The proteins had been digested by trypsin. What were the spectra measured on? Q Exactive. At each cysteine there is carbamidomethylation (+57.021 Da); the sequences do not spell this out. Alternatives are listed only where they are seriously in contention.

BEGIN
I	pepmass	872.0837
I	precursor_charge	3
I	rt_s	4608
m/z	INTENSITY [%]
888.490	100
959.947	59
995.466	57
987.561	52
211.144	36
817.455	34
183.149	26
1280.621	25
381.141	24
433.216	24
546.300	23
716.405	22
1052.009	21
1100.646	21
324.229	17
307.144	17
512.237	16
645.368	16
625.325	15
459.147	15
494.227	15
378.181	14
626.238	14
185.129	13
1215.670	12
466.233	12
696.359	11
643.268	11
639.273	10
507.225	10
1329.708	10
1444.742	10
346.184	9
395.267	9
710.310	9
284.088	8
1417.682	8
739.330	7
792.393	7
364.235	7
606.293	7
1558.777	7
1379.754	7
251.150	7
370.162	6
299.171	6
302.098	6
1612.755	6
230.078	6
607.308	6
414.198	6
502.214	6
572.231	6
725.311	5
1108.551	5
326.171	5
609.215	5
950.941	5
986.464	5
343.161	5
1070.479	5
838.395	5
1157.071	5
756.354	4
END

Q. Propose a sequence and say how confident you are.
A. EGDPLIAPSTTDHPLYDSVVEACK 99%

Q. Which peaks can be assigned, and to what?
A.
y2 307.144
y3 378.181
y4 507.225
y5 606.293
y7 792.393
y9 1070.479
y11 1280.621
y12 1417.682
y17 2+ 959.947
y18 2+ 995.466
y19 2+ 1052.009
y20 2+ 1108.551
y21 2+ 1157.071
b3 302.098
b5 512.237
b6 625.325
b7 696.359
y17-H2O 2+ 950.941
y18-H2O 2+ 986.464
b3-H2O 284.088
b4-H2O 381.141
b5-H2O 494.227
b6-H2O 607.308
int(PLI) 324.229
int(DPL) 326.171
int(PLIA) 395.267
int(PSTTD) 502.214
int(PSTTDH) 639.273
Likely interfering peptide: AINDNDLVATAVLSGNR (2+), giving b2 185.129, b3 299.171, y3 346.184, b4 414.198, y4 433.216, y5 546.300, b6 643.268, y6 645.368, y7 716.405, b7 756.354, y8 817.455, y9 888.490, y10 987.561, y11 1100.646, y12 1215.670, y13 1329.708, y14 1444.742, y15 1558.777